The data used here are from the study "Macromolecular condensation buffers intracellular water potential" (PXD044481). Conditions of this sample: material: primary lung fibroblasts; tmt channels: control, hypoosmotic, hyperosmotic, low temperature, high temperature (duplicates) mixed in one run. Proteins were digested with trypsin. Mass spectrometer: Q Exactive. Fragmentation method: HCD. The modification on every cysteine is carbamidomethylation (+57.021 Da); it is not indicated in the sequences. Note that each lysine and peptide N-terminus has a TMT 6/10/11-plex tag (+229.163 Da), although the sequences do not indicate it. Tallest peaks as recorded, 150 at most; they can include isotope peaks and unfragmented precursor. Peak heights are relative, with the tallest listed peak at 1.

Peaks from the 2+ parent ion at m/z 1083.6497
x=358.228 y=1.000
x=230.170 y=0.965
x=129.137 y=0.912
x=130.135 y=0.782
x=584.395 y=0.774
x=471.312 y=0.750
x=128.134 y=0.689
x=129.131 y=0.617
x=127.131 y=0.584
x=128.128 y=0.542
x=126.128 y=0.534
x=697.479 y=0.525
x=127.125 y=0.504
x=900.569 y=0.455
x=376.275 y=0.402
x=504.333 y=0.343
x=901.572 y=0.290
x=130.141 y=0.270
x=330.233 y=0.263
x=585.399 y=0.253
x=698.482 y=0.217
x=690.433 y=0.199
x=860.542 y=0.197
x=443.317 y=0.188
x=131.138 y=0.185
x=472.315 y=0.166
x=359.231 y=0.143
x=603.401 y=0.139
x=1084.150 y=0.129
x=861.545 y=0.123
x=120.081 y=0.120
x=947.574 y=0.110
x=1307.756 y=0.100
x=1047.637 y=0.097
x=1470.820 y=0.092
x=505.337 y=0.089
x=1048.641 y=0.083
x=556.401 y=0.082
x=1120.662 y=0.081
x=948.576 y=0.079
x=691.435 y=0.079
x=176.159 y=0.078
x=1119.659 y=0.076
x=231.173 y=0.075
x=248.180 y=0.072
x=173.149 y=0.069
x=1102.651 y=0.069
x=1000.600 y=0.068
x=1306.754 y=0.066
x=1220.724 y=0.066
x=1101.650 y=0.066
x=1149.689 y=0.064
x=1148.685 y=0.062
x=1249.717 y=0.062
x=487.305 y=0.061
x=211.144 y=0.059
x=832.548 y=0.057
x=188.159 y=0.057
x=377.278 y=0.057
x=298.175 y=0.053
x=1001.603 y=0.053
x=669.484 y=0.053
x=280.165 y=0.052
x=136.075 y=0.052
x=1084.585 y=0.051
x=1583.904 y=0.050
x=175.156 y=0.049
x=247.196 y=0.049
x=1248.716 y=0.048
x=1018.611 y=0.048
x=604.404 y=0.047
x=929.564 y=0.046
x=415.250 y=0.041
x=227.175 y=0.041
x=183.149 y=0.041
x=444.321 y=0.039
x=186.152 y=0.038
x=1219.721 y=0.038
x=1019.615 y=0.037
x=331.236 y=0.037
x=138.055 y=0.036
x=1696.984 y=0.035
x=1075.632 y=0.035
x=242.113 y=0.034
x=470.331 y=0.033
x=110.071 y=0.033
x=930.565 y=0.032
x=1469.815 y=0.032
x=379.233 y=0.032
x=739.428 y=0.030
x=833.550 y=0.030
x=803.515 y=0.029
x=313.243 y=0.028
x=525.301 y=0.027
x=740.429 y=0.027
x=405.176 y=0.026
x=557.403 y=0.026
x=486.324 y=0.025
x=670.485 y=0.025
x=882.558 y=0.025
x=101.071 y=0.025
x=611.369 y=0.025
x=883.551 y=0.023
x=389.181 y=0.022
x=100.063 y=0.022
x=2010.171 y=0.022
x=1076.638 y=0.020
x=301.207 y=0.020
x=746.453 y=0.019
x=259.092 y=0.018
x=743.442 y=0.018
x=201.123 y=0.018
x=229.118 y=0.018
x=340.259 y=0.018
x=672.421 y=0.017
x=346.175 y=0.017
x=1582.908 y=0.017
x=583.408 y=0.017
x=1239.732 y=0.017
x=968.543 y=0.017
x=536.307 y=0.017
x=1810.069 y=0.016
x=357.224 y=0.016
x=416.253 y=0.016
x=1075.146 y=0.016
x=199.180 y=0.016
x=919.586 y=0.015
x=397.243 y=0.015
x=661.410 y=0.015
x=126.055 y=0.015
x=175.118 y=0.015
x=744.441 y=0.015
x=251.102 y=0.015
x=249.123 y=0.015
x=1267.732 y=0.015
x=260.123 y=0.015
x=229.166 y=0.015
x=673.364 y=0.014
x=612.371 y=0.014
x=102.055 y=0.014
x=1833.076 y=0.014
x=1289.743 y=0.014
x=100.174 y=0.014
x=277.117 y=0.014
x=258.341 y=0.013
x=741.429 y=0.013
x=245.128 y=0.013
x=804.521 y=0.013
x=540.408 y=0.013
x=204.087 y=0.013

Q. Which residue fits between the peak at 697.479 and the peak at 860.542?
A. Difference 163.063, in line with tyrosine (Y) (residue mass 163.063).

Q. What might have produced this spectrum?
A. QILLYSATFPLSVQK
Estimated confidence: 0.99

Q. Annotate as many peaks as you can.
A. Q immonium (101.071), F immonium (120.081), reporter (126.128), reporter (127.125), reporter (127.131), reporter (128.128), reporter (128.134), reporter (129.131), reporter (129.137), reporter (130.135), reporter (130.141), reporter (131.138), Y immonium (136.075), int(PL-CO) (183.149), int(IL-CO) (199.180), int(LS) (201.123), int(PL) (211.144), int(IL) (227.175), tag ion (230.170), tag ion 13C (231.173), int(SAT-H2O) (242.113), int(FP) (245.128), int(TF) (249.123), int(YS) (251.102), int(SAT) (260.123), int(PLS-H2O) (280.165), int(PLS) (298.175), a1 (330.233), a1 13C (331.236), int(ILL) (340.259), int(TFP) (346.175), b1 (358.228), b1 13C (359.231), y1 (376.275), y1 13C (377.278), int(PLSV) (397.243), a2 (443.317), a2 13C (444.321), b2 (471.312), b2 13C (472.315), y2-H2O (486.324), y2-NH3 (487.305), y2 (504.333), y2 13C (505.337), int(PLSVQ) (525.301), a3 (556.401), a3 13C (557.403), b3 (584.395), b3 13C (585.399), y3 (603.401), y3 13C (604.404), a4 (669.484), a4 13C (670.485), y4-H2O (672.421), y4 (690.433), y4 13C (691.435), b4 (697.479), b4 13C (698.482), y5 (803.515), y5 13C (804.521), a5 (832.548), a5 13C (833.550), b5 (860.542), b5 13C (861.545), y6-H2O (882.558), y6 (900.569), y6 13C (901.572), b6-H2O (929.564), b6-H2O 13C (930.565), b6 (947.574), b6 13C (948.576), b7-H2O (1000.600), b7-H2O 13C (1001.603), b7 (1018.611), b7 13C (1019.615), y7 (1047.637), y7 13C (1048.641), b8-H2O (1101.650), b8-H2O 13C (1102.651), b8 (1119.659), b8 13C (1120.662), y8 (1148.685), y8 13C (1149.689), y9 (1219.721), b9-H2O (1248.716), b9-H2O 13C (1249.717), y10 (1306.754), y10 13C (1307.756), y11 (1469.815), y12 (1582.908)

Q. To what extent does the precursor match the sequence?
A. The calculated m/z is 1083.6506, so the error is -0.8 ppm.